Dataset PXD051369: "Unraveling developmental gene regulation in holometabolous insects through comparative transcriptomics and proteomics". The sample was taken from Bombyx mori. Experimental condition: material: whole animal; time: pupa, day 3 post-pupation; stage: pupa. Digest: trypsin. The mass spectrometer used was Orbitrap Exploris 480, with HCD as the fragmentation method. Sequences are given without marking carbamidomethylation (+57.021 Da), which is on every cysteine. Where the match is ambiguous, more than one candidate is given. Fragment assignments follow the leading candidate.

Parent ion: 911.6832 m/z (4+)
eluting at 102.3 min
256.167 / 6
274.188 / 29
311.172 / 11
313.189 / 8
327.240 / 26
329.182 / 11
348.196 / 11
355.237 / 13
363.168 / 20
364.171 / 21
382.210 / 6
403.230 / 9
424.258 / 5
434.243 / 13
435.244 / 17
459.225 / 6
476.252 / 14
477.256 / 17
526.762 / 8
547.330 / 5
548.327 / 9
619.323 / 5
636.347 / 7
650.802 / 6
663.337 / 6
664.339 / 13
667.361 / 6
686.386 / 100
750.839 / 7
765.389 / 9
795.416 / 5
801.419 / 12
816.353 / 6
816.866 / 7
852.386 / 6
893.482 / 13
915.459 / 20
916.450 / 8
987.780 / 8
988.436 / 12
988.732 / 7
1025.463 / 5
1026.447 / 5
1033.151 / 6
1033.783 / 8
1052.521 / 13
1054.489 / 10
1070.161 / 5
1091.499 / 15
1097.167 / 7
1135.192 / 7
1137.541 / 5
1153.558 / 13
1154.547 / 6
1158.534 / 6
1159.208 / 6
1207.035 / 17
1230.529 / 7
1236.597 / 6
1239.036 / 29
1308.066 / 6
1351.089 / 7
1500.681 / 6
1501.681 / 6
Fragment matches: 274.188 y2+ +VR; 403.230 y3+ +E; 686.386 y6+ +PSV; 801.419 y7+ +D; 915.459 y8+ +N; 1052.521 y9+ +H; 526.762 y9++; 1153.558 y10+ +T; 650.802 y11++ +M[Oxidation]; 1500.681 y13+ +AE; 750.839 y13++; 816.353 y14++ +M; 1239.036 y22++; 1351.089 y24++ +SH; 987.780 y26+++ +FI; 1025.463 y27+++ +I; 1054.489 y28+++ +S; 1097.167 y29+++ +Q; 1158.534 y31+++ +AI; 355.237 b4+; 1236.597 y11-CH4SO+; 1207.035 y22-CH4SO++; 1230.529 y22-NH3++; 327.240 a4+; 256.167 internal AAI; 311.172 internal IQS-H2O; 313.189 internal AIQ; 329.182 internal IQS; 348.196 internal SIF; 476.252 internal QSIF; 1501.681 y13+ isotope
Possible sequences:
#1 VAAIQSIFISHPTGEMMQAMAEM[Oxidation]THNDPSVEVR	98%
Calculated mass: 3642.6939 Da
Intensity explained: 60%
Backbone bonds with an ion: 17 of 32
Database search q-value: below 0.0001
Stretches of unproven order: V1-A2, A3-I4, F8-I9, S10-H11, P12-A19, A21-E22, P28-V30, V32-R33